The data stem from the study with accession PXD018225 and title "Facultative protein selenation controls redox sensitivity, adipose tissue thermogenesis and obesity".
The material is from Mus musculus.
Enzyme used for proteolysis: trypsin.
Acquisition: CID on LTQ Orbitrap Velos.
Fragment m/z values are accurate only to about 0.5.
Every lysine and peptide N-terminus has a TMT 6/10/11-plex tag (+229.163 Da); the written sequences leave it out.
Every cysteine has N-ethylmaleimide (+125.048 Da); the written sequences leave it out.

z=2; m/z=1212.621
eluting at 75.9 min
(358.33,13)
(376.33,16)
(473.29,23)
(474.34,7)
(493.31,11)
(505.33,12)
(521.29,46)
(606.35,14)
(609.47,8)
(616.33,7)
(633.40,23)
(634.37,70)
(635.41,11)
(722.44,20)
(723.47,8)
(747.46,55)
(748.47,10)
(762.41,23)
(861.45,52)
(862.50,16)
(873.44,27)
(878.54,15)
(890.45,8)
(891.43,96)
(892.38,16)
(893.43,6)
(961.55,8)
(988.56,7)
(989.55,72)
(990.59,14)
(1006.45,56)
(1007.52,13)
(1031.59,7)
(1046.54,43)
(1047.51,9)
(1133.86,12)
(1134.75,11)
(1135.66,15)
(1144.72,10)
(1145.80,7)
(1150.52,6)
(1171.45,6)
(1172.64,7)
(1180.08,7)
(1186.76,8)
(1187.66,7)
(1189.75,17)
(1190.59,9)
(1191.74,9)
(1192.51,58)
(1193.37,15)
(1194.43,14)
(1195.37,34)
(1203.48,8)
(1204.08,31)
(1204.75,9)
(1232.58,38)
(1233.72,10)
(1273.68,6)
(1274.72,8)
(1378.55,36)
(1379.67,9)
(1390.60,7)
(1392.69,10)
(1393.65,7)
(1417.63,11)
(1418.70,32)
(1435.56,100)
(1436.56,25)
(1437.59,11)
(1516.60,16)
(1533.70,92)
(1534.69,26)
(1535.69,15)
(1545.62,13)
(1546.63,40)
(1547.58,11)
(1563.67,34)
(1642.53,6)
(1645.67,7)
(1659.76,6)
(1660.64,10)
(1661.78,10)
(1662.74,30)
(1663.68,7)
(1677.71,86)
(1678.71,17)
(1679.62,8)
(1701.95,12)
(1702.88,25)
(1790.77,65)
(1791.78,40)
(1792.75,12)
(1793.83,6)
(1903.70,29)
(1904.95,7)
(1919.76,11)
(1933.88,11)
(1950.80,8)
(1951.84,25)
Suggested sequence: QYLLNQGWWDEEQEK
Confidence: almost certain, 99%
Modified residues: only the fixed ones | Elemental formula: C105[13C]8H164N24[15N]2O33 | Calculated monoisotopic mass: 2423.2163 Da | Explained intensity: 73% | Backbone bonds with an ion: 13 of 14 | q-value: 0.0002 | Organism: Mus musculus | Observed mass: 2423.227 Da | Order taken from the database: Q1-Y2
Ions assigned: b(1) or y(1)-H2O = 358.33 | y(1) = 376.33 | a(2) = 493.31 | y(2) = 505.33 | b(2) = 521.29 | a(3) = 606.35 | y(3) = 633.40 | b(3) = 634.37 | b(3) isotope = 635.41 | b(4) = 747.46 | b(4) isotope = 748.47 | y(4) = 762.41 | b(5) = 861.45 | b(5) isotope = 862.50 | y(5)-H2O = 873.44 | y(5) = 891.43 | y(5) isotope = 892.38 | a(6) = 961.55 | y(6)-H2O = 988.56 | b(6) = 989.55 | b(6) isotope = 990.59 | y(6) = 1006.45 | y(6) isotope = 1007.52 | b(7) = 1046.54 | b(7) isotope = 1047.51 | y(7) = 1192.51 | y(7) isotope = 1193.37 | prec-H2O^2+ = 1203.48 | b(8) = 1232.58 | b(8) isotope = 1233.72 | y(8) = 1378.55 | y(8) isotope = 1379.67 | a(9) = 1390.60 | y(9)-H2O = 1417.63 | b(9) = 1418.70 | y(9) = 1435.56 | y(9) isotope = 1436.56 | b(10)-NH3 = 1516.60 | b(10) = 1533.70 | b(10) isotope = 1534.69 | y(10)-H2O = 1545.62 | y(10)-NH3 = 1546.63 | y(10)-NH3 isotope = 1547.58 | y(10) = 1563.67 | b(11)-NH3 = 1645.67 | y(11)-H2O = 1659.76 | y(11)-NH3 = 1660.64 | y(11)-NH3 isotope = 1661.78 | b(11) = 1662.74 | b(11) isotope = 1663.68 | y(11) = 1677.71 | y(11) isotope = 1678.71 | y(12) = 1790.77 | b(13) = 1919.76